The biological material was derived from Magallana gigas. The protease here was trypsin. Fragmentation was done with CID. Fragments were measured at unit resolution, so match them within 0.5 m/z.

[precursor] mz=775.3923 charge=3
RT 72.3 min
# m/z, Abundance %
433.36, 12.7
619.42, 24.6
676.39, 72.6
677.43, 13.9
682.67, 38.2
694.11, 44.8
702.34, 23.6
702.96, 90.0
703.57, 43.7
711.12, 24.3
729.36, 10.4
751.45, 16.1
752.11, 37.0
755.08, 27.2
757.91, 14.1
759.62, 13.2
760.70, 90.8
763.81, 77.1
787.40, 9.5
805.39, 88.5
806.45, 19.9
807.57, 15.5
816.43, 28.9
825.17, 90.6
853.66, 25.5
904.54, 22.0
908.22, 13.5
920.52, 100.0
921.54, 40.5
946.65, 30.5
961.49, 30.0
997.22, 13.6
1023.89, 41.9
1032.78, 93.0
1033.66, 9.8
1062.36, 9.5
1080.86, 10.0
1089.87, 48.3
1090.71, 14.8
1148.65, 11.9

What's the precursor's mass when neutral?
Using (m/z − 1.00728) × 3, the mass is 2323.155 Da.

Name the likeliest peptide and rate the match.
{"LFGFDKVLPMNTGVEGGETANK": "very strong"}

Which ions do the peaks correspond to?
y4 433.36
y6 619.42
y7 676.39
y7 M+1 677.43
b12^2 682.67
y14^2 702.96
b13^2 711.12
b14-H2O^2 751.45
y15^2 759.62
b14^2 760.70
y8-H2O 787.40
y8 805.39
y8 M+1 806.45
b15^2 825.17
b16^2 853.66
y9 904.54
b8 920.52
b8 M+1 921.54
b18^2 946.65
y10 961.49
b19^2 997.22
y20^2 or b20^2 1032.78
b21^2 1089.87
b10 1148.65